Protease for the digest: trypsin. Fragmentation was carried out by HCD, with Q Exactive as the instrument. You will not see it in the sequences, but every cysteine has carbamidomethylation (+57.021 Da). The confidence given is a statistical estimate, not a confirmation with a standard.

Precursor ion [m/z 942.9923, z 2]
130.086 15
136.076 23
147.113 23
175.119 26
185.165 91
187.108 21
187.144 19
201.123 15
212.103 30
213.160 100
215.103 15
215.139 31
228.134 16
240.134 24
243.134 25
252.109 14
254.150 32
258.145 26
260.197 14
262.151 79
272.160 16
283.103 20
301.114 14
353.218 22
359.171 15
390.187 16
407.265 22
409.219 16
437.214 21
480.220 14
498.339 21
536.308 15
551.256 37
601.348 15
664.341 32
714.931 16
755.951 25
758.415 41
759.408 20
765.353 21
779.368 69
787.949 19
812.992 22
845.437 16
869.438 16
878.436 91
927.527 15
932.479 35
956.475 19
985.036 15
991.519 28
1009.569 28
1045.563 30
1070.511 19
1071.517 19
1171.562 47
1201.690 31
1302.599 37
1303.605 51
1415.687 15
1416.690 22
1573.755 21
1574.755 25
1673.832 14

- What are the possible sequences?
  - LVVGTLMTNSGFEEFLK, 99%

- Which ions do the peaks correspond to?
  y1 = 147.113, y2 = 260.197, y3 = 407.265, y4 = 536.308, y7 = 869.438, y8 = 956.475, y9 = 1070.511, y10 = 1171.562, y11 = 1302.599, y12 = 1415.687, y14 = 1573.755, b2 = 213.160, y1-NH3 = 130.086, a2 = 185.165, int. VGT-H2O = 240.134, int. GTL-H2O = 254.150, int. VGT = 258.145, int. GTL = 272.160, y9 iso1 = 1071.517, y11 iso1 = 1303.605, y12 iso1 = 1416.690, y14 iso1 = 1574.755